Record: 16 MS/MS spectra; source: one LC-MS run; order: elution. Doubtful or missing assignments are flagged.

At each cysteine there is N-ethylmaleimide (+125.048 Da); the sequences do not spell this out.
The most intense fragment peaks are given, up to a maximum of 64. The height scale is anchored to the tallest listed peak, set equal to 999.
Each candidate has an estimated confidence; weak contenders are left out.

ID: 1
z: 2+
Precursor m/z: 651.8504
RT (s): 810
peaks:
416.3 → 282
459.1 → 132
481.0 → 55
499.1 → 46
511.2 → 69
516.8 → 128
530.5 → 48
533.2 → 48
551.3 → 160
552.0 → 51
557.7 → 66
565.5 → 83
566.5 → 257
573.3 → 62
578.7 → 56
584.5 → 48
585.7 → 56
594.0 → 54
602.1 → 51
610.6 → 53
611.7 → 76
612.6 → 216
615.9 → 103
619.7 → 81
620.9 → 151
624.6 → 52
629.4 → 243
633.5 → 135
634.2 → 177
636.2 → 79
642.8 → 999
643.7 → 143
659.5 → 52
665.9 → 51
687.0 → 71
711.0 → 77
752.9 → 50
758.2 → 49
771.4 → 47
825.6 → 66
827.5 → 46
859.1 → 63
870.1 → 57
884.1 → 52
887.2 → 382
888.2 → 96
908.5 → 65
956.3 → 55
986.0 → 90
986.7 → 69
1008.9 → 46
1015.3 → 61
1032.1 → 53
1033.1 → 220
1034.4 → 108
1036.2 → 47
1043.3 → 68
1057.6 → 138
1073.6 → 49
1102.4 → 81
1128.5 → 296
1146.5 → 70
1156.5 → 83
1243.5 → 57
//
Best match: RLGMTQAEVAAR
Probability correct: 80%
Labelled peaks: 642.8 is precursor-H2O^2+ | 887.2 is b8 | 1128.5 is b11 | 1033.1 is y10 | 615.9 is y6 | 888.2 is b8 M+1 | 986.0 is b9 | 687.0 is b6 | 1015.3 is y10-H2O | 870.1 is b8-NH3 | 758.2 is b7

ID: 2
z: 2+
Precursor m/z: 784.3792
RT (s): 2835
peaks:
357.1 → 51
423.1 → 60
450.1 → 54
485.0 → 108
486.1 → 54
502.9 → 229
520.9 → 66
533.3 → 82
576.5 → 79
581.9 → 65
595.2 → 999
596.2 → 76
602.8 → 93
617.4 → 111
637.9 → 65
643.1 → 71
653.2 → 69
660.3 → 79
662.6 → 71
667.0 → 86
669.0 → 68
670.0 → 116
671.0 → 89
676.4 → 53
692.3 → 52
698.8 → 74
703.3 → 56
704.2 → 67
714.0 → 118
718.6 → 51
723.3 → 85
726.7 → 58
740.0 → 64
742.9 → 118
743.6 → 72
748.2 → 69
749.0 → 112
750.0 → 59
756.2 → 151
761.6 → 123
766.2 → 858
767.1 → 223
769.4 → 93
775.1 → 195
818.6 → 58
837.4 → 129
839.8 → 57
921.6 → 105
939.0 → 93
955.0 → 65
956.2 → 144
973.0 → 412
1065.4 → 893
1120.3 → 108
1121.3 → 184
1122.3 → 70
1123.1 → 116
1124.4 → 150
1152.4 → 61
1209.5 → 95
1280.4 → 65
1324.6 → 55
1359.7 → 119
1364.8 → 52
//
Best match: NEDGSPMNQPPLLR
Probability correct: 99%
Labelled peaks: 595.2 is y5 | 1065.4 is y9 | 973.0 is b9 | 502.9 is b5 | 775.1 is precursor-H2O^2+ | 956.2 is b9-NH3 | 837.4 is y7 | 714.0 is b7-NH3 | 485.0 is b5-H2O | 1209.5 is y11 | 723.3 is y6 | 533.3 is y9^2+ | 596.2 is y5 M+1 | 662.6 is y12^2+ | 955.0 is b9-H2O | 1280.4 is b12 | 581.9 is b6-H2O | 1152.4 is y10 | 1324.6 is y12

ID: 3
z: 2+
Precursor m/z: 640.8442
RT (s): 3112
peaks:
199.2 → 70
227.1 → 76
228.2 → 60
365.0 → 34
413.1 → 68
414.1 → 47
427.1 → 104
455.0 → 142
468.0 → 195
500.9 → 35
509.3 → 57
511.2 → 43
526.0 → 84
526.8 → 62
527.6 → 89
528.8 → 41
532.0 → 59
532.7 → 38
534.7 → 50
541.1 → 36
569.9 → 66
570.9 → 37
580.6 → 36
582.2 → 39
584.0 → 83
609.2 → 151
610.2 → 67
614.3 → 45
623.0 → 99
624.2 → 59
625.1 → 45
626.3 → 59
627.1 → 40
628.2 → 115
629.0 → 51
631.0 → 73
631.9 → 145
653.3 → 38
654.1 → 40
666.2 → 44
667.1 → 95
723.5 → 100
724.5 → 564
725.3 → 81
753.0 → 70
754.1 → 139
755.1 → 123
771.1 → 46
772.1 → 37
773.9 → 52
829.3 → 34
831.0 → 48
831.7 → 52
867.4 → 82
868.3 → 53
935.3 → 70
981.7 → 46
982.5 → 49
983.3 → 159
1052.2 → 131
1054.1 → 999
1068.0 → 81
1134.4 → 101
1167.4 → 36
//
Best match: no confident match

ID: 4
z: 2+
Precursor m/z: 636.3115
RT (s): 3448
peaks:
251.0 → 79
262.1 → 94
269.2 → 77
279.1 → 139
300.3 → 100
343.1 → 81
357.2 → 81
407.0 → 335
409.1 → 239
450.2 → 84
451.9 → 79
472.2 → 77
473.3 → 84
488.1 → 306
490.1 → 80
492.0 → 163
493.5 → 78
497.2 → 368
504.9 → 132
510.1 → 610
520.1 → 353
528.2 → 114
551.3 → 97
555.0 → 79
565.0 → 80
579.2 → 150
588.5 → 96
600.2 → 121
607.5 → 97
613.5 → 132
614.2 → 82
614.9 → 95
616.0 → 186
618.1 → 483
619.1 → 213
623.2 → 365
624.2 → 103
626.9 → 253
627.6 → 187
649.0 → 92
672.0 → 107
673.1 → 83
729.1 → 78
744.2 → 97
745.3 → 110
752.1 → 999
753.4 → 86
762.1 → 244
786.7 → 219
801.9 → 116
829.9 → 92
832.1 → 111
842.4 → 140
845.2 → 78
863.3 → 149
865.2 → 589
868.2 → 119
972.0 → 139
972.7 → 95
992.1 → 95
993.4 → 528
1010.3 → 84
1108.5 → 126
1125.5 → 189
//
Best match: unknown

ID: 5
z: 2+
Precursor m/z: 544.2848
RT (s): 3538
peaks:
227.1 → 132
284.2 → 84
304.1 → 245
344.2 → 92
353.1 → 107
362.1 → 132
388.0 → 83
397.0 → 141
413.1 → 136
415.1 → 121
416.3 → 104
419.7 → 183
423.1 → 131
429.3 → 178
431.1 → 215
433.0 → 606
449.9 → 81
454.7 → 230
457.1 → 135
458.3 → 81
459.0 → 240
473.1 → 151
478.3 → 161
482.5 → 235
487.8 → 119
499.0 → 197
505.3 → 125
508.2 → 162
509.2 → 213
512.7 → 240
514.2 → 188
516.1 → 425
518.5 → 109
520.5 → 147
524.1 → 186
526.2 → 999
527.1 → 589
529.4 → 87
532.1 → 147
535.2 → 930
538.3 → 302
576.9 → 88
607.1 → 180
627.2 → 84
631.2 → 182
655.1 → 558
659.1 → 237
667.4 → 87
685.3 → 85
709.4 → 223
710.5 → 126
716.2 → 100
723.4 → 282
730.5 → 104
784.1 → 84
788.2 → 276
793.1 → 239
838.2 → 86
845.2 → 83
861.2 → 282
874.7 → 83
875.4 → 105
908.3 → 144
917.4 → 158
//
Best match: GLEELIEER
Probability correct: 75%
Labelled peaks: 535.2 is precursor-H2O^2+ | 433.0 is y3 | 655.1 is b6 | 516.1 is y8^2+ | 788.2 is y6 | 304.1 is y2 | 659.1 is y5 | 524.1 is b5-H2O | 917.4 is y7 | 415.1 is y3-H2O

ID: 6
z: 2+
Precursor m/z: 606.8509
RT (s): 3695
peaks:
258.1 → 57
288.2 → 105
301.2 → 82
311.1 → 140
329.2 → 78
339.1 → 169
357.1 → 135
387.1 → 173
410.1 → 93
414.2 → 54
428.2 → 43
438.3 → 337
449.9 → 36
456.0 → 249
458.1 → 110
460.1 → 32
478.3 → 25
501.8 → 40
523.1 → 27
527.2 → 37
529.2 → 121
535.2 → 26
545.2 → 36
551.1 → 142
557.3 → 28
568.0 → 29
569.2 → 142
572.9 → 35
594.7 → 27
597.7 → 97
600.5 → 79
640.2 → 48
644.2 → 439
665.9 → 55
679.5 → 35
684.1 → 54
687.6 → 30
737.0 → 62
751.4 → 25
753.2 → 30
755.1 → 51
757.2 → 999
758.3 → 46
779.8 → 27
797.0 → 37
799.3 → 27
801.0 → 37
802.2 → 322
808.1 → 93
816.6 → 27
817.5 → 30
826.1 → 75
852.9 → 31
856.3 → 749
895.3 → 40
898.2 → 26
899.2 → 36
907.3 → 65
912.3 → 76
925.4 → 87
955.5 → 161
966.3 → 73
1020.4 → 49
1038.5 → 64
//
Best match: VKEVLAQSPNK
Probability correct: 65%
Labelled peaks: 757.2 is y7 | 856.3 is y8 | 644.2 is y6 | 438.3 is b4-H2O | 456.0 is b4 | 339.1 is b3-H2O | 551.1 is b5-H2O | 569.2 is b5 | 357.1 is b3 | 597.7 is precursor-H2O^2+ | 1038.5 is a10 | 640.2 is b6 | 758.3 is y7 M+1 | 751.4 is b7-NH3

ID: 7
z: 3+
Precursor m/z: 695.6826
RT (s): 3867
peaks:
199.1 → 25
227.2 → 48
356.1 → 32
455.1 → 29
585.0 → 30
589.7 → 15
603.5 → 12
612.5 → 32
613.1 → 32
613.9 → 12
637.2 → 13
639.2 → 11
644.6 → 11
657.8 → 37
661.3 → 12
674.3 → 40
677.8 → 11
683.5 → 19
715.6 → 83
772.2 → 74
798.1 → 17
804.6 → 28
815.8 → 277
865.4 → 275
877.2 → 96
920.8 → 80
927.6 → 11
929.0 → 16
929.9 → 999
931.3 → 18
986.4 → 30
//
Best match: LIEVSLDENDSVTHDTIGK
Probability correct: 90%
Labelled peaks: 929.9 is y17^2+ | 815.8 is y15^2+ | 865.4 is y16^2+ | 715.6 is y13^2+ | 920.8 is y17-H2O^2+ | 772.2 is y14^2+ | 227.2 is b2 | 356.1 is b3 | 986.4 is y18^2+ | 455.1 is b4 | 199.1 is a2

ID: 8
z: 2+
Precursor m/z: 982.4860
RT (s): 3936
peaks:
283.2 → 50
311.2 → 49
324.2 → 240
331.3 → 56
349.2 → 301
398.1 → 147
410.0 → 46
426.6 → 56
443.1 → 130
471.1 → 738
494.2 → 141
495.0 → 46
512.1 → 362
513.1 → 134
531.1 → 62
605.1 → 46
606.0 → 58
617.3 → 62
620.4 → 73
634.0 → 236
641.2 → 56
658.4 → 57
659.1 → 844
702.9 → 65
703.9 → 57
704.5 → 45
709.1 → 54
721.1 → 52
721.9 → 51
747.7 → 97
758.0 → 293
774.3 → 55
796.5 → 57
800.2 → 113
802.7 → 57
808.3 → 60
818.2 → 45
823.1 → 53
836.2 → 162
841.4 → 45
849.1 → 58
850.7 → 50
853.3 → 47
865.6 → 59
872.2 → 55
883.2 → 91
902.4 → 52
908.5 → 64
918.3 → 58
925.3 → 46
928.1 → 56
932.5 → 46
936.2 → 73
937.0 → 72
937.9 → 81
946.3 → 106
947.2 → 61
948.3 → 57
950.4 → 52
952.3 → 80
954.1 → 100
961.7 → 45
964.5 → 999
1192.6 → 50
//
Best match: unidentified

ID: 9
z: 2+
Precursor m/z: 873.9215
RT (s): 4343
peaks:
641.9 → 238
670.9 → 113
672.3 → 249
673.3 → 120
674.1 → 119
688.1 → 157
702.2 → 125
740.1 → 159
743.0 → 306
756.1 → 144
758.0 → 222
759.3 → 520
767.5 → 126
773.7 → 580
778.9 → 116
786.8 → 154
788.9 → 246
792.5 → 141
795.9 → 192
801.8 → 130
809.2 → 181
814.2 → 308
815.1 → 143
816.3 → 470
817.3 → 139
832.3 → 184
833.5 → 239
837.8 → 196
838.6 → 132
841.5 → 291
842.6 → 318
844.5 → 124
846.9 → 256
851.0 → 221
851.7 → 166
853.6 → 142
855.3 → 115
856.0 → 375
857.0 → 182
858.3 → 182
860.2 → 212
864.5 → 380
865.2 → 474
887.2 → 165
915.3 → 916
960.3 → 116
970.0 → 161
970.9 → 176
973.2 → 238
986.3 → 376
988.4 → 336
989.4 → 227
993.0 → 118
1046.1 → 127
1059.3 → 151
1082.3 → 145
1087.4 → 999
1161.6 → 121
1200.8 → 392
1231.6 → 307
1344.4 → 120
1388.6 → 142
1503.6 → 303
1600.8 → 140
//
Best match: AEGTGMITAGVSYTFGGK
Probability correct: 99%
Labelled peaks: 1087.4 is y11 | 915.3 is y9 | 773.7 is y16^2+ | 759.3 is y7 | 865.2 is precursor-H2O^2+ | 986.3 is y10 | 988.4 is b11 | 672.3 is y6 | 989.4 is b11 M+1 | 832.3 is b9 | 858.3 is y8 | 1388.6 is y14 | 1600.8 is b17 | 673.3 is y6 M+1

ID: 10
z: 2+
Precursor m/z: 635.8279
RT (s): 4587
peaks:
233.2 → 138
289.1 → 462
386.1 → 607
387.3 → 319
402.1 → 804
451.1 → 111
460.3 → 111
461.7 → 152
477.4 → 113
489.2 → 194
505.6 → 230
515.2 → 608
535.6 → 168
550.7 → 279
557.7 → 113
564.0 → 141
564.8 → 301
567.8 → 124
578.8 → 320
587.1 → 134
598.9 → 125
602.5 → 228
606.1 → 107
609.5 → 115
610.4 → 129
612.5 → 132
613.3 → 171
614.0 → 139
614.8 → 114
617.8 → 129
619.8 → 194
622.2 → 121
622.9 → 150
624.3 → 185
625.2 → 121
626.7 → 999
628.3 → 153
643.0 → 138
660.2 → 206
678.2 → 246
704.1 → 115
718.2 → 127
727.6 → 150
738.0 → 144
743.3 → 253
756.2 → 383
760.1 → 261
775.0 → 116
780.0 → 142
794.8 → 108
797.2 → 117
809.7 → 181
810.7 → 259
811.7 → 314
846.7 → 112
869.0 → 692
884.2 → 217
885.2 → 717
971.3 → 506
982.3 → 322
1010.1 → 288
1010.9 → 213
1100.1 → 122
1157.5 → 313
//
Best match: IGECDLIIGGR
Probability correct: 75%
Other contenders: IGECDIIIGGR [20%]
These differ only by I and L, which have the same mass.
Labelled peaks, assuming the first: 626.7 is precursor-H2O^2+ | 402.1 is y4 | 515.2 is y5 | 971.3 is y8 | 289.1 is y3 | 756.2 is b6 | 982.3 is b8 | 1157.5 is y10 | 550.7 is y9^2+ | 743.3 is y7 | 628.3 is y6 | 643.0 is b5

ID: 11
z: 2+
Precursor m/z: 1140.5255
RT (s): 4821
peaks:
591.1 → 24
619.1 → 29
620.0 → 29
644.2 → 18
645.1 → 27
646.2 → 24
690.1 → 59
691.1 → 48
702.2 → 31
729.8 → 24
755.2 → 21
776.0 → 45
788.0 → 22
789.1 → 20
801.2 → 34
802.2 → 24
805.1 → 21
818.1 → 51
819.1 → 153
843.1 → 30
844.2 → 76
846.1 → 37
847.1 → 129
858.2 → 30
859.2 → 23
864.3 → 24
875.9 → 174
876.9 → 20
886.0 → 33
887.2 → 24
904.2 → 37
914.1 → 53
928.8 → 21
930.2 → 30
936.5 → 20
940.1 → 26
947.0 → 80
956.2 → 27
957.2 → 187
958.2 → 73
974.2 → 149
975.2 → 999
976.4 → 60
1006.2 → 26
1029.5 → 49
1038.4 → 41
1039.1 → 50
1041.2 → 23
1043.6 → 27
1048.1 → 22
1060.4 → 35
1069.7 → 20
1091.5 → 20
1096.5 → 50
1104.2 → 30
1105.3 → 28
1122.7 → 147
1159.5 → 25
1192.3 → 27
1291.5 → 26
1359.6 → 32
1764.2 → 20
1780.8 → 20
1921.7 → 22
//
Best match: AMDIQTNFSIVNSADDAQPDK
Probability correct: 80%
Labelled peaks: 1060.4 is y10 | 1359.6 is y13 | 1159.5 is y11 | 1921.7 is b18

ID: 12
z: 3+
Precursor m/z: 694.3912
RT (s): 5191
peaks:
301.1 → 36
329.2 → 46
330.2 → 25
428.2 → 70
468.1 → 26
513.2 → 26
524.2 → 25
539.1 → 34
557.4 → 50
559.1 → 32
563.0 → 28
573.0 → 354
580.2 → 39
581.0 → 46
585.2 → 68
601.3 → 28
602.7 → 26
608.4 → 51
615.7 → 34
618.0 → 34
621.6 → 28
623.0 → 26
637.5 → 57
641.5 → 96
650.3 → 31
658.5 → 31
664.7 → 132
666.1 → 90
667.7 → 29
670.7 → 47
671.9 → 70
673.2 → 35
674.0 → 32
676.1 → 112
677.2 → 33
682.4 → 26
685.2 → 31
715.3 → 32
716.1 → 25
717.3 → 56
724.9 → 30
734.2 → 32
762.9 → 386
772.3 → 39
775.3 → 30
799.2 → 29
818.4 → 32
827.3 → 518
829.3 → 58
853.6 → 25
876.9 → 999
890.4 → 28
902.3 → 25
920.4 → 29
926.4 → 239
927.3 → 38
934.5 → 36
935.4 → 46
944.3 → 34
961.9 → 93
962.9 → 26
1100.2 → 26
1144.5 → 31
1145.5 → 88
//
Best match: ASAVVEGENLDILIGSRPLK
Probability correct: 90%
Labelled peaks: 876.9 is y16^2+ | 827.3 is y15^2+ | 762.9 is y14^2+ | 926.4 is y17^2+ | 961.9 is y18^2+ | 428.2 is b5 | 557.4 is b6 | 329.2 is b4 | 513.2 is y4

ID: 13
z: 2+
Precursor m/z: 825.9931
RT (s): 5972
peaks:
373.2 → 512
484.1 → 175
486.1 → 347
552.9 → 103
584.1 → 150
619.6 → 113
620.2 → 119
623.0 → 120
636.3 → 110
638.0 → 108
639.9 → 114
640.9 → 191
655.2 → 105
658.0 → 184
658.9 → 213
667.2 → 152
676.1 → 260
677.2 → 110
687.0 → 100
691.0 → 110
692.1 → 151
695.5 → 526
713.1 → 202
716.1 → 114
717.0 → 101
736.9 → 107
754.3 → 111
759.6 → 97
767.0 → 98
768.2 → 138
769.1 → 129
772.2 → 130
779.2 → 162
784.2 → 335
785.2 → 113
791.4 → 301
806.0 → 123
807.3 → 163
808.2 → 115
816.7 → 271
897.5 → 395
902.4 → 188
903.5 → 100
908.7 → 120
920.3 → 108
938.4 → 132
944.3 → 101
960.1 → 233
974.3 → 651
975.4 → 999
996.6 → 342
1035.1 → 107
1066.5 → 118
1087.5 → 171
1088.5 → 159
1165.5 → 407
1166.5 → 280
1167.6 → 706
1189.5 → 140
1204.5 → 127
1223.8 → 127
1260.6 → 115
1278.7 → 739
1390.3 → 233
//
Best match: VTVQNLVIAQVLPEK
Probability correct: 98%
Labelled peaks: 1278.7 is b12 | 373.2 is y3 | 1165.5 is b11 | 897.5 is y8 | 486.1 is y4 | 996.6 is y9 | 784.2 is y7 | 1166.5 is b11 M+1 | 713.1 is y6 | 938.4 is b9 | 1223.8 is y11 | 1066.5 is b10 | 1260.6 is b12-H2O | 785.2 is y7 M+1 | 754.3 is b7 | 920.3 is b9-H2O | 655.2 is b6

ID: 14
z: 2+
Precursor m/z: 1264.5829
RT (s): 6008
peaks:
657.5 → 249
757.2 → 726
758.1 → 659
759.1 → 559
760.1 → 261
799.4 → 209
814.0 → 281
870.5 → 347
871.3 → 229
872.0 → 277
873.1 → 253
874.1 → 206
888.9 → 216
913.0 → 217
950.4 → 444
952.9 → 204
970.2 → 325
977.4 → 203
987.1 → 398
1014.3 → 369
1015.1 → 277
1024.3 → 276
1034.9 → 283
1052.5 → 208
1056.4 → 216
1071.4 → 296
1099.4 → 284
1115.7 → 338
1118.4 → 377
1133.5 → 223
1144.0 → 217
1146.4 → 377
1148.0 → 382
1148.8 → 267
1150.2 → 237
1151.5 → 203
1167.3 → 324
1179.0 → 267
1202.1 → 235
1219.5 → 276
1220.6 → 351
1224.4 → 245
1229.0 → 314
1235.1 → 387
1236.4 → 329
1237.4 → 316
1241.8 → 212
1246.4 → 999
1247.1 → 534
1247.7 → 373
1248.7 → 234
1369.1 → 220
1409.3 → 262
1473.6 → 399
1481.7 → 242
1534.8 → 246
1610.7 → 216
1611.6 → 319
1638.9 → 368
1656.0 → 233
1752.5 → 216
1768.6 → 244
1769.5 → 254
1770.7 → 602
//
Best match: no reliable match

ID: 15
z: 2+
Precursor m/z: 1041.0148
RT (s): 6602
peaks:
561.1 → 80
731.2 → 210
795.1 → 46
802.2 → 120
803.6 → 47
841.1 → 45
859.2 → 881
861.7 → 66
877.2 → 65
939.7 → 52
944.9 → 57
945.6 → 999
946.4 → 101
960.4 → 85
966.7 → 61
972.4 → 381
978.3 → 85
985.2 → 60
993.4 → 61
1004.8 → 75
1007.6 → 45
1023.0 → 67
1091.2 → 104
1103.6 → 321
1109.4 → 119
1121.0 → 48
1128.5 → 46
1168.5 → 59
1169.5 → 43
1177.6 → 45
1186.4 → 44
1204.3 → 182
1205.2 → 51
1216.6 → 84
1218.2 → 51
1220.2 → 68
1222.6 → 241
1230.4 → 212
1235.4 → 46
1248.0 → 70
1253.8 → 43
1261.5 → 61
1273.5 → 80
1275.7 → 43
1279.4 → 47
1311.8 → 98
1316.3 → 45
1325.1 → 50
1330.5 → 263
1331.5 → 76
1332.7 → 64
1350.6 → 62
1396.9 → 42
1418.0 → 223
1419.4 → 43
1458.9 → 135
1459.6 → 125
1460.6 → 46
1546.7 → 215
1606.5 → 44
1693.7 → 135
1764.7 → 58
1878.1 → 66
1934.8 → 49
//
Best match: unknown

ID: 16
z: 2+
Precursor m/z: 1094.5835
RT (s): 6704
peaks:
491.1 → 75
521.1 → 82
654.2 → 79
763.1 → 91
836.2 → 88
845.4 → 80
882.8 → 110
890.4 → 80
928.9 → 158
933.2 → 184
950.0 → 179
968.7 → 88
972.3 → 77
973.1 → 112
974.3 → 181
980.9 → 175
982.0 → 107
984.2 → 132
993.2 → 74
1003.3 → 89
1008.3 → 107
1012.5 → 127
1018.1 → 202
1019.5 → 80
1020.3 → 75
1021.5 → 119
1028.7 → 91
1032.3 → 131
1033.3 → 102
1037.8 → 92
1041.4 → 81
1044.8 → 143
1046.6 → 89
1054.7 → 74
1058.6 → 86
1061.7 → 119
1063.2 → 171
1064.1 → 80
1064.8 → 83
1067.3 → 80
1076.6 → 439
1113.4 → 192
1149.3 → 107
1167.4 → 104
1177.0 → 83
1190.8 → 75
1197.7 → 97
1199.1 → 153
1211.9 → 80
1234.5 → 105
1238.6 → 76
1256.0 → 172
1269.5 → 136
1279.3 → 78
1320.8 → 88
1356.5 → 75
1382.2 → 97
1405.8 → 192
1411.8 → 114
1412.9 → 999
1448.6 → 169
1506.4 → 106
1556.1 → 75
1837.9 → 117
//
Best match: no confident match

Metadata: The digest was prepared with trypsin. Instrument used: Orbitrap Fusion Lumos. Fragmentation used: CID. Fragments were measured at unit resolution, so match them within 0.5 m/z.